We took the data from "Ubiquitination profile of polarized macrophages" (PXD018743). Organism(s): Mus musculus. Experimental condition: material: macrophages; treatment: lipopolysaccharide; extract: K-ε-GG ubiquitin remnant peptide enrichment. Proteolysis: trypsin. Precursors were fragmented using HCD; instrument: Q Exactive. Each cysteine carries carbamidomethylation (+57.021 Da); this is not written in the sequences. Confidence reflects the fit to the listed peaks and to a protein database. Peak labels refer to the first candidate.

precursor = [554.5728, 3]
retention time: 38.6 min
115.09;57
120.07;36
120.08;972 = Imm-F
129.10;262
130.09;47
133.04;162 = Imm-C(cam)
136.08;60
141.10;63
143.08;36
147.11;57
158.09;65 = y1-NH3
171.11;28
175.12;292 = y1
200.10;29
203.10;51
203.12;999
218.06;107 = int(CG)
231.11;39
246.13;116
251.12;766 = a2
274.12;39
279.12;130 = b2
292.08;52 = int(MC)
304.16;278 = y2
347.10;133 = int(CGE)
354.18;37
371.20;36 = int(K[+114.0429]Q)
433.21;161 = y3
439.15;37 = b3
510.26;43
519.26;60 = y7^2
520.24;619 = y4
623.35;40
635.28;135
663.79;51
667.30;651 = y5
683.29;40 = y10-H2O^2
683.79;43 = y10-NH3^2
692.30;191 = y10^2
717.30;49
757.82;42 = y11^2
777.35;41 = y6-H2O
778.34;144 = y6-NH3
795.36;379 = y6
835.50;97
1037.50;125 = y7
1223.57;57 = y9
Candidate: FMCGEK[+114.0429]QFSEER (prob. 99%)
Mods: a diglycine remnant of ubiquitin on K6
Molecular formula: C69H104N20O24S2
Calculated mass: 1660.6974 Da
Intensity explained: 70%
Cleavages seen: 10 of 11
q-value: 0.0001
Protein match: Flap endonuclease 1 (Fen1, P39749)
Location: 307-318
Taxon: Mus musculus